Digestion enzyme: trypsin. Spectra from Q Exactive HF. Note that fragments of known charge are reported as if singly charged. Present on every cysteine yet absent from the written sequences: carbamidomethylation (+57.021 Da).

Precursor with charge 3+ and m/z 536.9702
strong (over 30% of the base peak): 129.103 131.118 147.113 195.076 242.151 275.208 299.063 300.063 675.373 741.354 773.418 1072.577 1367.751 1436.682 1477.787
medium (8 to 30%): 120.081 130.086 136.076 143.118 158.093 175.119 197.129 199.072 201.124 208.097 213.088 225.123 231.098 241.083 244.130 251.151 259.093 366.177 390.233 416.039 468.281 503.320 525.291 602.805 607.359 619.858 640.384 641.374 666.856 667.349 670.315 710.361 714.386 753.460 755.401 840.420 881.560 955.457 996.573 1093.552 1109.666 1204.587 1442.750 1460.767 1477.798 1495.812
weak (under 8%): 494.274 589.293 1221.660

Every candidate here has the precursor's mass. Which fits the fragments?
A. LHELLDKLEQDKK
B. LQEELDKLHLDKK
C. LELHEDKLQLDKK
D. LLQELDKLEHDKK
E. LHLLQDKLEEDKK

The answer is LQEELDKLHLDKK, option B.

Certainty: confident
Labelled peaks:
mz,ion
129.103,y1-18
130.086,y1-17
147.113,y1
225.123,b2-17
242.151,b2
275.208,y2
366.177,int(HLD)
390.233,y3
494.274,int(DKLH)
503.320,y4
619.858,y10^2
640.384,y5
675.373,y11-18^2
753.460,y6
881.560,y7
996.573,y8
1109.666,y9
1367.751,y11
1477.798,y12-18
1495.812,y12